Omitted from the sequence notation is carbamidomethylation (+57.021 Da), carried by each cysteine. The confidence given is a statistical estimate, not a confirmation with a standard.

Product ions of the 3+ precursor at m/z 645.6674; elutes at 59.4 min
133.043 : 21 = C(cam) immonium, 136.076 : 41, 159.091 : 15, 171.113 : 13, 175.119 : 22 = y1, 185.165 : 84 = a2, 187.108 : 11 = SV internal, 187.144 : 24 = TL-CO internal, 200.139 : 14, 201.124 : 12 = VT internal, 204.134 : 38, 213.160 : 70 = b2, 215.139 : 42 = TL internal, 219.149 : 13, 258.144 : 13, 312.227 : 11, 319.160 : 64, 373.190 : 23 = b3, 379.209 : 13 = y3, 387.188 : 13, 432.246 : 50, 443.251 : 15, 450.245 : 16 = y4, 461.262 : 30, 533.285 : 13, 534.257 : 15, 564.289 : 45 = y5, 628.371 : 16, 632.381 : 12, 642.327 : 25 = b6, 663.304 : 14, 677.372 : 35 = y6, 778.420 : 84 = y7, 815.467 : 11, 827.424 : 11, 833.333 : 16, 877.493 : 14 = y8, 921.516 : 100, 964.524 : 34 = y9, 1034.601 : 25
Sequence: VICPTAPTMSVTLNAGFR (confident, 99%)
PTMs: only the fixed ones
Formula: C84H139N23O25S2
Bond coverage: 11 of 17
Protein match: palmitoyl-protein hydrolase (PSYICH_LOCUS15624, A0A9P0DER5)
Precursor neutral mass: 1933.980 Da

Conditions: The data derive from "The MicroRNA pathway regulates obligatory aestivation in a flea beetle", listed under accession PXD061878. The sample was obtained from Psylliodes chrysocephalus. The sample: material: whole body, adult females (pool of 4). The peptides result from digestion with trypsin. Acquisition details: instrument Q Exactive, fragmentation HCD.